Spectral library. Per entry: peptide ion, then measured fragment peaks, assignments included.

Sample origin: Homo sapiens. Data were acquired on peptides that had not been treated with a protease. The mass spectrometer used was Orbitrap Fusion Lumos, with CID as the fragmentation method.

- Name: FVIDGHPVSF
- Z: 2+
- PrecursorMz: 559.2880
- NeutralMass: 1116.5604
# peak_mz | rel. int. | Annotation
151.077 | 200 | 
178.245 | 81 | 
178.253 | 928 | 
178.263 | 575 | 
178.269 | 76 | 
219.150 | 250 | a2
247.145 | 231 | b2
253.118 | 80 | y2
429.234 | 232 | 
436.220 | 80 | y8 2+
449.242 | 66 | y4
475.257 | 29 | b4
476.749 | 68 | b9 2+
522.643 | 62 | 
535.156 | 29 | 
536.282 | 70 | 
541.234 | 69 | 
555.737 | 30 | 
563.289 | 61 | 
566.231 | 94 | 
566.564 | 76 | 
569.969 | 67 | 
571.197 | 51 | 
571.295 | 74 | 
574.349 | 70 | 
587.644 | 47 | 
595.535 | 106 | 
596.697 | 54 | 
600.580 | 52 | 
607.974 | 37 | 
612.210 | 80 | 
613.758 | 39 | 
640.494 | 44 | 
643.323 | 91 | y6
669.339 | 64 | b6
670.636 | 30 | 
758.349 | 274 | y7
865.459 | 124 | b8
871.433 | 1000 | y8
952.495 | 95 | b9
Est. probability: 0.99

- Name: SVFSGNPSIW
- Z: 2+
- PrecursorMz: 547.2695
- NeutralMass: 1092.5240
# peak_mz | rel. int. | Annotation
151.076 | 93 | 
177.113 | 63 | 
178.257 | 979 | 
188.071 | 114 | 
205.098 | 143 | y1
215.139 | 427 | 
219.077 | 52 | 
221.139 | 56 | 
265.165 | 44 | 
309.191 | 57 | 
326.233 | 96 | 
327.202 | 37 | 
328.224 | 35 | 
334.176 | 37 | b3
353.218 | 41 | 
397.245 | 34 | 
415.256 | 54 | 
446.799 | 82 | 
459.282 | 83 | 
460.221 | 39 | b5-H2O
478.231 | 42 | b5
488.281 | 65 | 
502.267 | 658 | y4
503.308 | 114 | 
561.374 | 43 | 
566.077 | 72 | 
574.262 | 103 | b6-H2O
592.274 | 534 | b6
598.221 | 37 | 
616.310 | 102 | y5
673.333 | 38 | y6
685.392 | 88 | 
760.367 | 83 | y7
765.416 | 55 | 
857.476 | 53 | 
871.432 | 72 | b9-H2O
872.425 | 68 | b9-NH3
877.500 | 227 | 
878.502 | 1000 | 
889.443 | 498 | b9
Est. probability: 0.99

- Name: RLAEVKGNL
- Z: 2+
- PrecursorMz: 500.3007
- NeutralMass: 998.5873
# peak_mz | rel. int. | Annotation
151.072 | 28 | 
151.079 | 76 | 
178.254 | 1000 | 
178.264 | 287 | 
178.270 | 39 | 
240.135 | 40 | 
244.093 | 19 | 
255.146 | 31 | 
368.728 | 72 | b7-H2O 2+
377.733 | 15 | b7 2+
396.225 | 30 | 
398.252 | 85 | 
409.202 | 36 | 
414.235 | 38 | y4-NH3
426.239 | 33 | b8-NH3 2+
431.262 | 35 | y4
432.758 | 18 | 
433.253 | 18 | 
434.756 | 39 | b8 2+
435.246 | 70 | 
436.778 | 110 | 
441.762 | 18 | 
442.258 | 17 | 
443.760 | 257 | 
446.682 | 16 | 
450.768 | 82 | 
470.273 | 152 | b4
477.299 | 54 | 
477.790 | 66 | 
481.792 | 14 | 
482.785 | 49 | 
526.348 | 79 | 
530.332 | 34 | y5
569.343 | 177 | b5
586.368 | 54 | 
639.428 | 58 | 
697.437 | 190 | b6
736.448 | 17 | b7-H2O
754.462 | 44 | b7
755.447 | 40 | 
Est. probability: 0.99